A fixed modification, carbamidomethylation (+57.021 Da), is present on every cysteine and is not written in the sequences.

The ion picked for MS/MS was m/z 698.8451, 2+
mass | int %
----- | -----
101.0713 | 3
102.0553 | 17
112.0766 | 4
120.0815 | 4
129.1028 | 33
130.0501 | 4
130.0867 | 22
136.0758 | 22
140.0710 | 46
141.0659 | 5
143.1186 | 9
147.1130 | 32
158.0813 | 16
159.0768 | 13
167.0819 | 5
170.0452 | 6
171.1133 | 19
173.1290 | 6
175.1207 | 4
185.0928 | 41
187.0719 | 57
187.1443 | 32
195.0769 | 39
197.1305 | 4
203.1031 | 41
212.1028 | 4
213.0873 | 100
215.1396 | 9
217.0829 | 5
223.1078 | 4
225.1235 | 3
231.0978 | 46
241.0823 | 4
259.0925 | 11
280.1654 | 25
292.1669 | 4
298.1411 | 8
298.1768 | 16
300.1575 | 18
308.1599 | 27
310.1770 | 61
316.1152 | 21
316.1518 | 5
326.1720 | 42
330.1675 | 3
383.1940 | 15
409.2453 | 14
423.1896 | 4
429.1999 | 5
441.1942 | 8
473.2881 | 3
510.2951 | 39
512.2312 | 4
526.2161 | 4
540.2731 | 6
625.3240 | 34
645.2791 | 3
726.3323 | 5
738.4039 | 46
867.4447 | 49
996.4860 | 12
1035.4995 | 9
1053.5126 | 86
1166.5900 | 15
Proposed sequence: ETIGEEIDTVYK [0.99]
Elemental formula: C61H97N13O24
Mass error: -0.9 ppm
From protein: AMP-dependent synthetase/ligase domain-containing protein (SMACR_01764, A0A8S9A0U6)
Protein's organism: Sordaria macrospora
Ions assigned: [(213.0873, "b2-H2O"), (1053.5126, "y9"), (310.1770, "y2"), (187.0719, "int(GE)"), (867.4447, "y7"), (231.0978, "b2"), (738.4039, "y6"), (326.1720, "b3-H2O"), (203.1031, "a2"), (510.2951, "y4"), (625.3240, "y5"), (129.1028, "y1-H2O"), (187.1443, "int(TI-CO)"), (147.1130, "y1"), (136.0758, "immonium Y"), (130.0867, "y1-NH3"), (316.1152, "int(GEE)"), (171.1133, "int(IG)"), (300.1575, "int(IGE)"), (102.0553, "a1"), (383.1940, "b4-H2O"), (1166.5900, "y10"), (409.2453, "y3"), (159.0768, "int(GE-CO)"), (996.4860, "y8"), (259.0925, "int(EE)"), (215.1396, "int(TI)"), (143.1186, "int(IG-CO)"), (1035.4995, "y9-H2O"), (298.1411, "int(DTV-H2O)"), (217.0829, "int(DT)"), (429.1999, "int(IGEE)"), (316.1518, "int(DTV)"), (197.1305, "int(TI-H2O)"), (512.2312, "b5-H2O"), (241.0823, "int(EE-H2O)"), (292.1669, "y2-H2O"), (330.1675, "int(IDT)")]

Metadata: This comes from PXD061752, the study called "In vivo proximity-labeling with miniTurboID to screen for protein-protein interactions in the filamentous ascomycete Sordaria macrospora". The material is from Sordaria macrospora. Conditions of this sample: material: mycelium, biotin affinity-enriched proteins; medium: Biomalt maize medium. For digestion, trypsin was used. These spectra were measured on Q Exactive HF. The peak lists were processed by MaxQuant, which moves fragments of known charge to their 1+ m/z.